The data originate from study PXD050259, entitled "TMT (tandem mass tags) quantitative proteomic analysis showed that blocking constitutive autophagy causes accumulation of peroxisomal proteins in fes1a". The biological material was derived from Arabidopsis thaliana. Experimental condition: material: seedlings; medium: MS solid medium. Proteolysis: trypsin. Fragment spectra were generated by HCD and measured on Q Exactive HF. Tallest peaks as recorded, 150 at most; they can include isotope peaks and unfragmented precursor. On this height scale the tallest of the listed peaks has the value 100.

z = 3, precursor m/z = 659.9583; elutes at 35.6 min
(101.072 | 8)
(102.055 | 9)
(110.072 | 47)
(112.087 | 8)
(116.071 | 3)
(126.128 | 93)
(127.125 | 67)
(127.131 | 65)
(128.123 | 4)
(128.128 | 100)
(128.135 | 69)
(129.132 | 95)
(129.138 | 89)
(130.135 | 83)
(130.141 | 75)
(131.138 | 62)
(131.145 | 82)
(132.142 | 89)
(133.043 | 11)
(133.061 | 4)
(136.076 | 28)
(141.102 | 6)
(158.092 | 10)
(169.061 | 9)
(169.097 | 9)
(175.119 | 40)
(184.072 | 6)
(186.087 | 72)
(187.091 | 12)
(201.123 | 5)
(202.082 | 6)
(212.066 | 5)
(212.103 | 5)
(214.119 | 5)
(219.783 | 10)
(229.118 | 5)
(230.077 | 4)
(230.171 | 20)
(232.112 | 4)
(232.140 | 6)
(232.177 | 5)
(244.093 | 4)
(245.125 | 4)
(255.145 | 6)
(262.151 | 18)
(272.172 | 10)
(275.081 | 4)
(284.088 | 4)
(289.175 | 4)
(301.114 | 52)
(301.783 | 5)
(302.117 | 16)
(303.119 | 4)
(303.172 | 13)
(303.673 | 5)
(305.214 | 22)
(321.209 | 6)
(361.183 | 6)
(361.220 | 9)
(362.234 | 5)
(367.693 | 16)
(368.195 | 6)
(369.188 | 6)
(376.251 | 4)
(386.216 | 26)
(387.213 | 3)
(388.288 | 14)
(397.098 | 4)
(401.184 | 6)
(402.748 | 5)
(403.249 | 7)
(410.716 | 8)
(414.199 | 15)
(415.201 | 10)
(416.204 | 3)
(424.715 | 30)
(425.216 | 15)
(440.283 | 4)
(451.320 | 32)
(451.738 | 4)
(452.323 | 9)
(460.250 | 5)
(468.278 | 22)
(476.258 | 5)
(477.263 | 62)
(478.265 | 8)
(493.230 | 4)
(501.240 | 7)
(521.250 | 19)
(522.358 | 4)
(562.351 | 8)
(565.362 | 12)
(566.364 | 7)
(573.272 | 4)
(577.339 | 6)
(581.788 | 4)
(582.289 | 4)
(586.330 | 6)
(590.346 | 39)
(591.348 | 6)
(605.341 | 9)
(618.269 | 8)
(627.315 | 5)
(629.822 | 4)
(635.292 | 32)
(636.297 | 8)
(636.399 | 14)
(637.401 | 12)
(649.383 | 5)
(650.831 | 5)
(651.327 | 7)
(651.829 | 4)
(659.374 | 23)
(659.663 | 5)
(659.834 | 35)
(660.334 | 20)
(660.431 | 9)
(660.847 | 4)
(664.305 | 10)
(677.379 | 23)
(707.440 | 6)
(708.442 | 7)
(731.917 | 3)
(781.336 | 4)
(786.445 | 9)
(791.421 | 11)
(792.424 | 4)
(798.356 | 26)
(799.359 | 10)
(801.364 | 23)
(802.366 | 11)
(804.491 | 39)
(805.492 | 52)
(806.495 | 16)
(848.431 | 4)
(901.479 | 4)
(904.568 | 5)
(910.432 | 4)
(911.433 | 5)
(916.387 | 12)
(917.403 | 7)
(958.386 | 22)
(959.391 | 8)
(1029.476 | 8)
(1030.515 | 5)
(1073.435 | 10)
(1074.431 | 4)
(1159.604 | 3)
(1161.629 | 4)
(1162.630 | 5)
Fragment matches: 112.09 [imm R-NH3]; 126.13 [reporter]; 127.13 [reporter]; 127.13 [reporter]; 128.12 [reporter]; 128.13 [reporter]; 128.14 [reporter]; 129.13 [reporter]; 129.14 [reporter]; 130.14 [reporter]; 130.14 [reporter]; 131.14 [reporter]; 131.15 [reporter]; 132.14 [reporter]; 133.04 [imm C(cam)]; 136.08 [imm Y]; 158.09 [y_1-NH3]; 175.12 [y_1]; 245.13 [y_2-NH3]; 262.15 [y_2]; 305.21 [cleaved tag]; 361.22 [y_3]; 362.23 [b_1]; 477.26 [b_2]; 478.27 [b_2 iso1]; 521.25 [y_4]; 562.35 [a_3]; 590.35 [b_3]; 591.35 [b_3 iso1]; 618.27 [y_5-NH3]; 635.29 [y_5]; 636.30 [y_5 iso1]; 649.38 [a_4]; 677.38 [b_4]; 781.34 [y_6-NH3]; 791.42 [b_5]; 792.42 [b_5 iso1]; 798.36 [y_6]; 799.36 [y_6 iso1]; 958.39 [y_7]; 959.39 [y_7 iso1]
Peptide call: [TMTpro]-GDLSNNDC[Carbamidomethyl]YNC[Carbamidomethyl]VSR
Match confidence: 90%
Alternatives: none in contention
Mods: a TMTpro tag on the N-terminus, carbamidomethylation on C8 and carbamidomethylation on C11; Calculated monoisotopic mass: 1976.8641 Da; Precursor neutral mass: 1976.853 Da